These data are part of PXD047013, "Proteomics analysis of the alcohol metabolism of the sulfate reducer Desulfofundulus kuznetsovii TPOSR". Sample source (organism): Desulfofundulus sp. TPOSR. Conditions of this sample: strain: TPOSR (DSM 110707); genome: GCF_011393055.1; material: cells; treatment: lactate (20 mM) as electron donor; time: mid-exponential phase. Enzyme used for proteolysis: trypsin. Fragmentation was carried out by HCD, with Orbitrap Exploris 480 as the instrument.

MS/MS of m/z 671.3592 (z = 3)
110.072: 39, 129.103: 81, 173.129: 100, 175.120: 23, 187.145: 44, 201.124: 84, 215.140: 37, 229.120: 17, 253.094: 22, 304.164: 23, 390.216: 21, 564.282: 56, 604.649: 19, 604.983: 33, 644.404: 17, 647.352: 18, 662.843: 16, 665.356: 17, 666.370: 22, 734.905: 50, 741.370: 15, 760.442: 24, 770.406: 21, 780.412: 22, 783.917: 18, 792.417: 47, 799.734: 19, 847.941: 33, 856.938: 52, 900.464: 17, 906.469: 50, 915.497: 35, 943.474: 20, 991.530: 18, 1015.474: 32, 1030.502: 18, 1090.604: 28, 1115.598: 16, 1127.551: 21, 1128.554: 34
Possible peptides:
- SLVEN[Deamidated]HGGEVTKLEKWGK, 90%
Modifications: deamidation on N5
Chemical formula: C89H142N24O29
Monoisotopic mass: 2011.0375 Da
Matched intensity: 57%
From protein: Small ribosomal subunit protein bS6 (rpsF, A0A1M6D3X8)
Position in protein: 28-45
Precursor neutral mass: 2011.056 Da
Order not shown by the fragments: S1-L2, G7-K12, E14-K15, W16-K18
Annotation: 110.072 [Imm-H] | 129.103 [y1-18] | 173.129 [a2] | 201.124 [b2] | 229.120 [internal VE] | 253.094 [internal N[Deamidated]H] | 390.216 [y3] | 604.649 [y16(3+)] | 604.983 [y16(3+) M+1] | 647.352 [y5] | 665.356 [p-18(3+)] | 666.370 [y12(2+)] | 734.905 [y13(2+)] | 760.442 [y6] | 792.417 [y14(2+)] | 847.941 [y15-18(2+)] | 856.938 [y15(2+)] | 906.469 [y16(2+)]